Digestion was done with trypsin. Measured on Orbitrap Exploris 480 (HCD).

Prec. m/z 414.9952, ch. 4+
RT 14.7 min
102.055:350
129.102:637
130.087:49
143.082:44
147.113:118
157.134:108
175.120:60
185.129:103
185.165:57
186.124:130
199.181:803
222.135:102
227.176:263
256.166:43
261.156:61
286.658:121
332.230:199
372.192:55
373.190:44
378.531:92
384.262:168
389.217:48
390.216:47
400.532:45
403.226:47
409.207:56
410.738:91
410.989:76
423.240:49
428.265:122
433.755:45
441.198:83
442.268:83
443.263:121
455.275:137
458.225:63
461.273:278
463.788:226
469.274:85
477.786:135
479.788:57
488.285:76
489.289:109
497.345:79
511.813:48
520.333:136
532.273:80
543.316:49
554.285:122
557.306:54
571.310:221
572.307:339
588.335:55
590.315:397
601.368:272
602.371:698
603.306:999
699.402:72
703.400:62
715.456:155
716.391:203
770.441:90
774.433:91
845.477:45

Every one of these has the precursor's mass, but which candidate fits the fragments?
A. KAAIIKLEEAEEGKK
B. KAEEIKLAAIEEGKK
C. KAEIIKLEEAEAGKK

B
Matching the b and y ions to the spectrum gives 6 for A, 14 for B and 3 for C.

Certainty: 99%
Annotation: y1 +K 147.113 | y3 +GK 332.230 | y4 +E 461.273 | y5 +E 590.315 | y6 +I 703.400 | y7 +A 774.433 | y8 +A 845.477 | y8(2+) 423.240 | y9(2+) +L 479.788 | b4 458.225 | b5 +I 571.310 | b6 +K 699.402 | b8(2+) +LA 442.268 | b9(2+) +A 477.786 | y1-18 129.102 | y1-17 130.087 | y4-18 443.263 | y4-18(2+) 222.135 | y5-18 572.307 | y5-18(2+) 286.658 | b4-17 441.198 | b5-17 554.285 | b8-17(2+) 433.755 | b9-17(2+) 469.274 | a5 543.316 | p-17(4+) 410.738 | internal LAA 256.166 | internal KLAA 384.262 | imm E 102.055 | p-17(4+) 13C 410.989